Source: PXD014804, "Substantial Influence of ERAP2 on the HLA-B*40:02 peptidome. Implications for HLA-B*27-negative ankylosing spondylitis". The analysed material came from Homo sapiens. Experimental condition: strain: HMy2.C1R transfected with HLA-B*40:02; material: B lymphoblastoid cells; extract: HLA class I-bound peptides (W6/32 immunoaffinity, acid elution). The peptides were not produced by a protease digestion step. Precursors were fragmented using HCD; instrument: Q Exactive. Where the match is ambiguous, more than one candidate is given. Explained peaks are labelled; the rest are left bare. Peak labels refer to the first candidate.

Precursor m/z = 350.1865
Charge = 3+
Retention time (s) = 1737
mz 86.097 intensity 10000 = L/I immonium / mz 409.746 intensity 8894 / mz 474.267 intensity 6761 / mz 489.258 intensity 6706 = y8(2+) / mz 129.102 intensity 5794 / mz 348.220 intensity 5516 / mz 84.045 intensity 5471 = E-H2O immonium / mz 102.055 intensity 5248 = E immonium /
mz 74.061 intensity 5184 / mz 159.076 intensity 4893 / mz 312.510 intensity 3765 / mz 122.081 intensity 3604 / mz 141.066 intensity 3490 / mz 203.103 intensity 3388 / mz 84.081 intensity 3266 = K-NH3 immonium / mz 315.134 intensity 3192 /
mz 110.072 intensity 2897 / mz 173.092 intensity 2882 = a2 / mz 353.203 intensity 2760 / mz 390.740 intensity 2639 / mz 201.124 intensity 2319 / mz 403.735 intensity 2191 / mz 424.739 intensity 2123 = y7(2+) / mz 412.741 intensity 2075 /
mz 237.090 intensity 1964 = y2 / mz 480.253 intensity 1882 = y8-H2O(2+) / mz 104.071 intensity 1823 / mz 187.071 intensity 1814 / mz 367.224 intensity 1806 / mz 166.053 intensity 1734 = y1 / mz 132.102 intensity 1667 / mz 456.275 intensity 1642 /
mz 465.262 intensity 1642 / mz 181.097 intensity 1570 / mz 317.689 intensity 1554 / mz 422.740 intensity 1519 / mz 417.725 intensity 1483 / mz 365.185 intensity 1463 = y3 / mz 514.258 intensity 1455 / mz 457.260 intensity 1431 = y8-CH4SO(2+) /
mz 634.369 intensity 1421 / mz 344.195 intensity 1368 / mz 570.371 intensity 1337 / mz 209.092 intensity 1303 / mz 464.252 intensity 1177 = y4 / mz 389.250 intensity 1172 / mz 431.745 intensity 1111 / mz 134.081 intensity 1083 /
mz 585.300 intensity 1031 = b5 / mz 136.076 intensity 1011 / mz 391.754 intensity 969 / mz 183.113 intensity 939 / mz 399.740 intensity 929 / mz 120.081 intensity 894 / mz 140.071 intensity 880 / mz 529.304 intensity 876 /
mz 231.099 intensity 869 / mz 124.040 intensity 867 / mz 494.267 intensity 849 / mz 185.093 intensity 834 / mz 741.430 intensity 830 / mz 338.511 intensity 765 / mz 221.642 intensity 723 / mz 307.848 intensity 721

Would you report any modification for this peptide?
Yes, namely oxidation on M9.

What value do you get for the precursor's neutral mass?
Computed: 1047.538 Da. Method: (m/z − 1.00728) × 3.

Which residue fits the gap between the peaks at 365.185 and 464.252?
The gap amounts to 99.067; the matching residue is valine (V) at residue mass 99.068.

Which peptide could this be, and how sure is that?
AERLDVKAM(ox)
P(correct): 0.99

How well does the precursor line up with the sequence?
Computed m/z 350.1867, giving -0.6 ppm error.